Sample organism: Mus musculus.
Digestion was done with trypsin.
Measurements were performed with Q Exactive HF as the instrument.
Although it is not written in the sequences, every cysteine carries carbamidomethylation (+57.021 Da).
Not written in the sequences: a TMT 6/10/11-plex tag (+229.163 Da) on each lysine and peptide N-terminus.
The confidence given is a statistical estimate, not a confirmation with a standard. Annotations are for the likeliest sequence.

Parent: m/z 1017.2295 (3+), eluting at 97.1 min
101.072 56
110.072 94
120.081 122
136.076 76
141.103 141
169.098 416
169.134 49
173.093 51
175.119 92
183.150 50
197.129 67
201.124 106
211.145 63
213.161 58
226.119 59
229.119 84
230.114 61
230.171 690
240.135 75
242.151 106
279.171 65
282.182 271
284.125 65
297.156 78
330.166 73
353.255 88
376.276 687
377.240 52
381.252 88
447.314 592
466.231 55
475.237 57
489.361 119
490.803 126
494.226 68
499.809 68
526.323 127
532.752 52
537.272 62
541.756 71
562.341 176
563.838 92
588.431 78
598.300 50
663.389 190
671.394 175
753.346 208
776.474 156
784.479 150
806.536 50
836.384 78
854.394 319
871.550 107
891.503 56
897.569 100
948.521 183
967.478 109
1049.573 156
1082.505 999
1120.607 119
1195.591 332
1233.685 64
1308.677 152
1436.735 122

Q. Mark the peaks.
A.
- 376.276: y1
- 447.314: y2
- 562.341: y3
- 663.389: y4
- 776.474: y5
- 891.503: y6
- 948.521: y7
- 1049.573: y8
- 1120.607: y9
- 1233.685: y10
- 377.240: b1
- 537.272: b2
- 753.346: b4
- 854.394: b5
- 967.478: b6
- 1082.505: b7
- 1195.591: b8
- 1308.677: b9
- 1436.735: b10
- 836.384: b5-H2O
- 141.103: internal-PA-CO
- 169.098: internal-PA
- 173.093: internal-AT
- 201.124: internal-ID-CO
- 213.161: internal-LV
- 226.119: internal-QP
- 229.119: internal-ID
- 230.114: internal-ATG
- 242.151: internal-IQ
- 282.182: internal-PAL
- 297.156: internal-QPA
- 330.166: internal-TID
- 381.252: internal-PALV
- 101.072: Imm-Q
- 120.081: Imm-F
- 230.171: whole tag

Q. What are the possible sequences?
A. FCSETIDIIQPALVLATGDLTDAK 0.99